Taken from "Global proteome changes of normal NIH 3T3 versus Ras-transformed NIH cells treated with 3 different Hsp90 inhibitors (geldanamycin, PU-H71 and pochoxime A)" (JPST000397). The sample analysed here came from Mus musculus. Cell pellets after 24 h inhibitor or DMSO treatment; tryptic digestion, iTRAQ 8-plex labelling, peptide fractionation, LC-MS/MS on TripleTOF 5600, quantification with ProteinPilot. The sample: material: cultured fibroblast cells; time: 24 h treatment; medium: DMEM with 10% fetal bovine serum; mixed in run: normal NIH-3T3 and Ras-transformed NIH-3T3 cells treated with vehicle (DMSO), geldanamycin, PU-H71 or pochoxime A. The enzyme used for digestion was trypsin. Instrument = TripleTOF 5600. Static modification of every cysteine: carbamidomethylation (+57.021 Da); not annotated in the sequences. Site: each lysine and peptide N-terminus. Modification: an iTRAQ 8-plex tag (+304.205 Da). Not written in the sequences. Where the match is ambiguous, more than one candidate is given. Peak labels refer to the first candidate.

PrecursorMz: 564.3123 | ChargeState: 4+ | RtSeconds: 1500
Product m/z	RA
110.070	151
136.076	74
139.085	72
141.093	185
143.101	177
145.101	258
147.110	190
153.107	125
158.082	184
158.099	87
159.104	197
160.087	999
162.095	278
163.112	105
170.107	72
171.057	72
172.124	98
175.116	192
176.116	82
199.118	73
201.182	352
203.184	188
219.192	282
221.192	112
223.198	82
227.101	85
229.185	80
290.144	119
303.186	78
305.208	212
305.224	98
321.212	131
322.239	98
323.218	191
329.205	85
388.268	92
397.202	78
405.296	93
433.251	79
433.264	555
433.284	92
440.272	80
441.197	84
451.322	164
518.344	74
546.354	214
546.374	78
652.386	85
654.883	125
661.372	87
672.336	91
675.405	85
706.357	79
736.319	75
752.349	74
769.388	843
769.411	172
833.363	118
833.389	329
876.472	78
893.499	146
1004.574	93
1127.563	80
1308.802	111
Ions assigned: 433.264 = b1, 833.389 = y7, 546.354 = b2, 305.208 = whole tag, 175.116 = y1, 654.883 = b6^2, 675.405 = b3, 876.472 = b5, 736.319 = y6
Possible sequences:
* QLESNKIPEVDM(ox)AR [0.99]
Theoretical neutral mass: 2253.2248 Da; Precursor error: -2.1 ppm; Intensity explained: 18%; Cleavages seen: 8 of 13; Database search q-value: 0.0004; Protein match: Prosaposin (Psap, Q61207); Position in protein: 152-165; Measured neutral mass: 2253.220 Da